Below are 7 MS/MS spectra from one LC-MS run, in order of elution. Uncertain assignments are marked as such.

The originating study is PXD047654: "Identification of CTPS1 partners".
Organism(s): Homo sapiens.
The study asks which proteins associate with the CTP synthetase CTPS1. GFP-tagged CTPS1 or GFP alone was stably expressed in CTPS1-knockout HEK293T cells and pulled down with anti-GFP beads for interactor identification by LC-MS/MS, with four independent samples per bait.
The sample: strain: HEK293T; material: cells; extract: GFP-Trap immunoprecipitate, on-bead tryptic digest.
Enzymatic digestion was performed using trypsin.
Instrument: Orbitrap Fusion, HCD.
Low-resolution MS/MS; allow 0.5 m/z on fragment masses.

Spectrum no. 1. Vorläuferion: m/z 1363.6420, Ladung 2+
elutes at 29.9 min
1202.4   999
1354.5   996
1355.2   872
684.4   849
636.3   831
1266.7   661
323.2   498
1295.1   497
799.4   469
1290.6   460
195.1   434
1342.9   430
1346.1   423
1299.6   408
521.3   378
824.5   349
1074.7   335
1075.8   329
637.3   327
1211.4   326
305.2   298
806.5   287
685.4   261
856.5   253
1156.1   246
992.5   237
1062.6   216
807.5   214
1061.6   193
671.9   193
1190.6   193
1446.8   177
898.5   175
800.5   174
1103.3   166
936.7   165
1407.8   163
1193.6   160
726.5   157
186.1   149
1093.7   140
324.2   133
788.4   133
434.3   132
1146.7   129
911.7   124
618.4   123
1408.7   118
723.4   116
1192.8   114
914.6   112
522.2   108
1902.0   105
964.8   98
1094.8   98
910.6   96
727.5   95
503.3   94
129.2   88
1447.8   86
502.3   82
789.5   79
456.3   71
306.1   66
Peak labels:
- 434.3: y4
- 684.4: y6 +YS
- 799.4: y7 +D
- 898.5: y8 +V
- 1061.6: y9 +Y
- 1190.6: y10 +E
- 1446.8: y12 +KQ
- 1902.0: y16
- 1202.4: y21²⁺
- 1295.1: y23²⁺ +GK
- 195.1: b2 +HG
- 323.2: b3 +K
- 636.3: b6 +PTD
- 723.4: b7 +S
- 824.5: b8 +T
- 992.5: b10 +PA
- 1093.7: b11 +T
- 1407.8: b13 +WK
- 914.6: b16²⁺ +QEY
- 1146.7: b20²⁺
- 129.2: y1-H2O
- 618.4: b6-H2O
- 806.5: b8-H2O
- 305.2: y3 or b3-H2O
- 503.3: b5-H2O or y5-H2O
- 521.3: y5 or b5
- 1103.3: y19²⁺ or b19²⁺
- 1354.5: p-H2O²⁺
- 637.3: b6+i
- 685.4: y6+i
- 800.5: y7+i
- 1094.8: b11+i
- 1408.7: b13+i
- 1447.8: y12+i
Peptide: HGKPTDSTPATWKQEYVDYSESAK isolated at M+1
Assignment confidence: 0.98
Calculated monoisotopic mass: 2724.2667 Da; Matched intensity: 59%; Cleavages seen: 16 of 23; Species: Homo sapiens

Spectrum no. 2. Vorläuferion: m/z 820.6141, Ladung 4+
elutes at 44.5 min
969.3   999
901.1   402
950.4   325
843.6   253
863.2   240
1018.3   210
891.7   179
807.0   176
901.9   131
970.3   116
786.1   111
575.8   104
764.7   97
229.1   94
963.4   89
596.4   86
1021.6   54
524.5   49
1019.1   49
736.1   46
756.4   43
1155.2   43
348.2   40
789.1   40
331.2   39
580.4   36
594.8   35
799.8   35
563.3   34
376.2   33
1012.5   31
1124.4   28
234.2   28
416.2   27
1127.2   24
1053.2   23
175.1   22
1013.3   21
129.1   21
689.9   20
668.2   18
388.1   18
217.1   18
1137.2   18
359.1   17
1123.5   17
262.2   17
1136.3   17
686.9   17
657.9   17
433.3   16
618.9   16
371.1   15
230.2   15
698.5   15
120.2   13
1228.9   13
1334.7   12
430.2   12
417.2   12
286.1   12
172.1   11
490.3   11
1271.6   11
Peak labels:
- 175.1: y1 +R
- 596.4: y6
- 786.1: y16²⁺
- 863.2: y18²⁺ +PG
- 575.8: y18³⁺
- 891.7: y19²⁺ +G
- 594.8: y19³⁺
- 843.6: y27³⁺
- 901.1: y29³⁺ +GD
- 1018.3: y32³⁺ +FGF
- 229.1: b3 +GGN
- 580.4: b6 +FGF
- 1127.2: y25-H2O²⁺
- 416.2: b5-NH3
- 563.3: b6-NH3
- 348.2: a4
Peptide: GGNFGFGDSR[Methyl]GGGGNFGPGPGSNFRGGSDGYGSGR
Assignment confidence: 0.35

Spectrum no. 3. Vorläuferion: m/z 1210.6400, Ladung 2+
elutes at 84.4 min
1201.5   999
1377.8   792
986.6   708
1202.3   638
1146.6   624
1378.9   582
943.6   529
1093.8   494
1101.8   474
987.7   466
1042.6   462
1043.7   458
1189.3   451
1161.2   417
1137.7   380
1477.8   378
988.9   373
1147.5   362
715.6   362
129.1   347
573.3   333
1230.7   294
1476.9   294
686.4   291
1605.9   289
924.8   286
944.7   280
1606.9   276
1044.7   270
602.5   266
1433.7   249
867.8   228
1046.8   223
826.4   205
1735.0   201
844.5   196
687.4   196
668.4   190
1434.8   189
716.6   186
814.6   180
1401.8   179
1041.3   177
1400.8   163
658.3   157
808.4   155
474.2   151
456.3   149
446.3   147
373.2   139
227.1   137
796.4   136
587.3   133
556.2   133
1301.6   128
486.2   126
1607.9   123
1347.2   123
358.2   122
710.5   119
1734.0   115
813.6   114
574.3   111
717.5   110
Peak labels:
- 446.3: y4
- 602.5: y5 +R
- 715.6: y6 +I
- 844.5: y7 +E
- 986.6: y9 +AA
- 1101.8: y10 +D
- 1230.7: y11 +E
- 1377.8: y12 +F
- 1476.9: y13 +V
- 1605.9: y14 +E
- 1734.0: y15 +K
- 867.8: y15²⁺
- 573.3: b5
- 686.4: b6 +L
- 814.6: b7 +K
- 943.6: b8 +E
- 1042.6: b9 +V
- 1433.7: b12 +FED
- 1093.8: b19²⁺
- 129.1: y1-H2O
- 556.2: b5-NH3
- 668.4: b6-H2O
- 796.4: b7-H2O
- 1301.6: b11-NH3
- 658.3: a6
- 1201.5: p-H2O²⁺
- 574.3: b5+i
- 716.6: y6+i
- 944.7: b8+i
- 987.7: y9+i
- 1378.9: y12+i
- 1434.8: b12+i
- 1606.9: y14+i
Peptide: VTQDELKEVFEDAAEIRLVSK isolated at M+1
Assignment confidence: 0.99
Calculated monoisotopic mass: 2418.2642 Da; Matched intensity: 59%; Cleavages seen: 13 of 20; Species: Homo sapiens

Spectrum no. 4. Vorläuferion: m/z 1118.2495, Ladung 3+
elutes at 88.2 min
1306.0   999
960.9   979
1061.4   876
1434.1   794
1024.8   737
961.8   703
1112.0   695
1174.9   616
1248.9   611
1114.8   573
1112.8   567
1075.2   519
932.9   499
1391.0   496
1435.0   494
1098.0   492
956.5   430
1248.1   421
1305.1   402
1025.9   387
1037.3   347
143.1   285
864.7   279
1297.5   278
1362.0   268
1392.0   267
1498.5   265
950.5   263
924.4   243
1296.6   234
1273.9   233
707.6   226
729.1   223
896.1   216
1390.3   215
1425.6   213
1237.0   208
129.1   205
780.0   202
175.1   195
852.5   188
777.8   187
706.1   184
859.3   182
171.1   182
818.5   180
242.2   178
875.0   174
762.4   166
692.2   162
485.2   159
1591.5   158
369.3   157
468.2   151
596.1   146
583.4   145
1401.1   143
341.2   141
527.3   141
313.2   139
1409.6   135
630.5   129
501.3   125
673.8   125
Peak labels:
- 175.1: y1 +R
- 501.3: y4 +RAV
- 630.5: y5 +E
- 583.4: y10²⁺
- 1296.6: y11 +M
- 932.9: y16²⁺
- 960.9: y17²⁺ +G
- 1024.8: y18²⁺ +K
- 1174.9: y21²⁺ +ISV
- 1248.1: y22²⁺ +F
- 1305.1: y23²⁺ +N
- 1362.0: y24²⁺ +L
- 1390.3: y25²⁺ +G
- 1434.1: y26²⁺ +S
- 956.5: y26³⁺
- 1498.5: y27²⁺ +E
- 1037.3: y28³⁺ +N
- 171.1: b2 +AV
- 242.2: b3 +A
- 485.2: b5 +NE
- 1425.6: b27²⁺
- 875.0: y15-H2O²⁺
- 468.2: b5-NH3
- 143.1: a2
- 1112.0: p-H2O³⁺
Peptide: AVANESGLNFISVKGPELLN[Deamidated]MYVGESERAVR isolated at M+2
Assignment confidence: 0.85
Calculated monoisotopic mass: 3349.6976 Da; Matched intensity: 42%; Cleavages seen: 17 of 30; Species: Homo sapiens

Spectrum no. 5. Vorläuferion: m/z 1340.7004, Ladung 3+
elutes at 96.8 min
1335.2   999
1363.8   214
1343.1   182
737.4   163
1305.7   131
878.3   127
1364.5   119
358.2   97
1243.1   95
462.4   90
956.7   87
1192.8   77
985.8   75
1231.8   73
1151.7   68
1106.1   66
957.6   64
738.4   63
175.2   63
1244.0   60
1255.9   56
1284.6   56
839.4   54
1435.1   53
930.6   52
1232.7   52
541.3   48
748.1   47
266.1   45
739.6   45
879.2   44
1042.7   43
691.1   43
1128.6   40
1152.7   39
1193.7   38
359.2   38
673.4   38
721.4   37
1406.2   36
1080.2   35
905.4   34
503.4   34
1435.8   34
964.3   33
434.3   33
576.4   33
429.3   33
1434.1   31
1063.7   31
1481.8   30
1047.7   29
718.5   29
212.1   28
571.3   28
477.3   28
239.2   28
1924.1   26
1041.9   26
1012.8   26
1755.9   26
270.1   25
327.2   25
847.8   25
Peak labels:
- 175.2: y1 +R
- 571.3: y5
- 718.5: y6 +F
- 1151.7: y10
- 576.4: y10²⁺
- 691.1: b13²⁺
- 748.1: b14²⁺ +N
- 1192.8: b22²⁺
- 1305.7: b24²⁺ +LL
- 239.2: b2-NH3
- 1363.8: b13-NH3
- 1152.7: y10+i
Peptide: VRFATHAAALSVRNLSPYVSNELLEEAFSQFGPIER isolated at M+1
Assignment confidence: 0.90
Calculated monoisotopic mass: 4018.0701 Da; Matched intensity: 18%; Cleavages seen: 8 of 35; Species: Homo sapiens

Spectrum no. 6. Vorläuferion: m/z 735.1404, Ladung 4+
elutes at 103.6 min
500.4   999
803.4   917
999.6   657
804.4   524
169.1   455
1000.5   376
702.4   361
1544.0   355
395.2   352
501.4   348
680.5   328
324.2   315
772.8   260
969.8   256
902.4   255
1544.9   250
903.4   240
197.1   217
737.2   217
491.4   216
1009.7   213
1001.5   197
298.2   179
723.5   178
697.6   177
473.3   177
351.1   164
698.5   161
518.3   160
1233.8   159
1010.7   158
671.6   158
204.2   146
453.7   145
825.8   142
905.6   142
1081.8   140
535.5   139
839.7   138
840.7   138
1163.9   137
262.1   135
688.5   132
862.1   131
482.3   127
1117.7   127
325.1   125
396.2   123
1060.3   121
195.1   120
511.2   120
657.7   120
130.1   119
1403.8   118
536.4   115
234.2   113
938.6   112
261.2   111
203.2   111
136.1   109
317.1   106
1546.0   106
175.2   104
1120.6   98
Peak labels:
- 204.2: y2 +GK
- 351.1: y3 +F
- 482.3: y4 +M
- 702.4: y6 +GY
- 803.4: y7 +T
- 902.4: y8 +V
- 999.6: y9 +P
- 500.4: y9²⁺
- 697.6: y13²⁺
- 1060.3: y20²⁺
- 203.2: b2 +TT
- 317.1: b3 +N
- 905.6: b9
- 680.5: b13²⁺
- 737.2: b14²⁺ +I
- 1544.0: b15 +A
- 772.8: b15²⁺
- 969.8: b19²⁺
- 130.1: y1-NH3
- 518.3: b5-NH3
- 175.2: a2
- 136.1: Imm-Y
- 804.4: y7+i
- 1000.5: y9+i
- 1544.9: b15+i
Peptide: TTNFAGILSQGLRIAPPEAPVTGYMFGK isolated at M+1
Assignment confidence: 0.99
Calculated monoisotopic mass: 2935.5266 Da; Matched intensity: 53%; Cleavages seen: 14 of 27; Species: Homo sapiens

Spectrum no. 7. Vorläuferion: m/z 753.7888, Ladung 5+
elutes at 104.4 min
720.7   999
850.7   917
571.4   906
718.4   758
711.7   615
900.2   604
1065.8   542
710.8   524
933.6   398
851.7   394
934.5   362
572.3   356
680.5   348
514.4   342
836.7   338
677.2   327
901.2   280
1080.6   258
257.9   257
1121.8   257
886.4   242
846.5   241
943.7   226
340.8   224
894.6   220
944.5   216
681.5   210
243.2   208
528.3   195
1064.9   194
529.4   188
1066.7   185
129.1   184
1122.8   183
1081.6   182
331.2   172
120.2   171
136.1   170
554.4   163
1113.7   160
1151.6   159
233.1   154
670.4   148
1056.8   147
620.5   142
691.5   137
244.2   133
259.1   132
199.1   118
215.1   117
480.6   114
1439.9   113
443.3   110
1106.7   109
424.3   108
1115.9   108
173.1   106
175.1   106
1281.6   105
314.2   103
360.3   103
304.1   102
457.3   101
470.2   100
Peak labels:
- 175.1: y1 +R
- 304.1: y2 +E
- 514.4: y4 +PI
- 257.9: y4²⁺
- 571.4: y5 +G
- 718.4: y6 +F
- 846.5: y7 +Q
- 933.6: y8 +S
- 1080.6: y9 +F
- 1151.6: y10 +A
- 457.3: b4
- 528.3: b5 +A
- 670.4: b7 +AA
- 620.5: b12²⁺
- 677.2: b13²⁺ +L
- 1439.9: b14 +S
- 720.7: b14²⁺
- 850.7: b16²⁺ +PY
- 900.2: b17²⁺ +V
- 943.7: b18²⁺ +S
- 710.8: b20³⁺ +NE
- 1121.8: b21²⁺ +L
- 554.4: y5-NH3 or b11-H2O²⁺
- 120.2: Imm-F
- 136.1: Imm-Y
- 572.3: y5+i
- 1081.6: y9+i
Peptide: FATHAAALSVRNLSPYVSNELLEEAFSQFGPIER isolated at M+1
Assignment confidence: 0.98
Calculated monoisotopic mass: 3762.9006 Da; Matched intensity: 55%; Cleavages seen: 20 of 33; Species: Homo sapiens